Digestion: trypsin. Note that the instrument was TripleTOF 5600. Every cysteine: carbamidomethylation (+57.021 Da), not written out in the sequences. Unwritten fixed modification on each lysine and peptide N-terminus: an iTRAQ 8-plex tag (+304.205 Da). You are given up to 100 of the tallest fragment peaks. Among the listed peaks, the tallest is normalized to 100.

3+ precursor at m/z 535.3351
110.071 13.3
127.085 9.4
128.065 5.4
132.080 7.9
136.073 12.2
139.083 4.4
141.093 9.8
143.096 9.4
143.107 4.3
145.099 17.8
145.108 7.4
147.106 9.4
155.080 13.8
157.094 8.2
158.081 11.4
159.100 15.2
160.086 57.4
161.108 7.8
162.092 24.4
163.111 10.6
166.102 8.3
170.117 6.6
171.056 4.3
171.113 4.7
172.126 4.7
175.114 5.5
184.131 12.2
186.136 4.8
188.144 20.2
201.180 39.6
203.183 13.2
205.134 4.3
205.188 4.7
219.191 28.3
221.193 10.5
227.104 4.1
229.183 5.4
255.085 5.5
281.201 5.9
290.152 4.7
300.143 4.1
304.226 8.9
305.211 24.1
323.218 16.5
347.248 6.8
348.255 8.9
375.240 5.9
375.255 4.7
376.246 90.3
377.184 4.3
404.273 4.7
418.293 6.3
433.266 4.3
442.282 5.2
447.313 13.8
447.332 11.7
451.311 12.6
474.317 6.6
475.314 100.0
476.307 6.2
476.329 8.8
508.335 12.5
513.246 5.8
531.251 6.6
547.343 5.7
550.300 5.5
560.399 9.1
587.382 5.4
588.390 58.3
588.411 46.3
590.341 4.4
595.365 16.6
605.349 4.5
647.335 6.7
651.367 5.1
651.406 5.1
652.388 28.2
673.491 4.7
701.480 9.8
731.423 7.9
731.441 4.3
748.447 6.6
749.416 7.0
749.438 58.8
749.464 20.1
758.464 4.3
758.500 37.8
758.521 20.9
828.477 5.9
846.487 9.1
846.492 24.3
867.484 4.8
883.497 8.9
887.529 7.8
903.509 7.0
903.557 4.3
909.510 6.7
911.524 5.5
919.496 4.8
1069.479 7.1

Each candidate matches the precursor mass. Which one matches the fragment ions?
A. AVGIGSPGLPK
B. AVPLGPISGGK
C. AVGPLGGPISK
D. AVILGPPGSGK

AVILGPPGSGK, labeled D.

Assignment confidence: 99%
What each peak is: y1 at 451.311 | y2 at 508.335 | y3 at 595.365 | y4 at 652.388 | y5 at 749.438 | y6 at 846.492 | y7 at 903.509 | b1 at 376.246 | b2 at 475.314 | b4 at 701.480 | b5 at 758.500 | y5-H2O at 731.423 | y6-H2O at 828.477 | a1 at 348.255 | a3 at 560.399 | tag ion at 305.211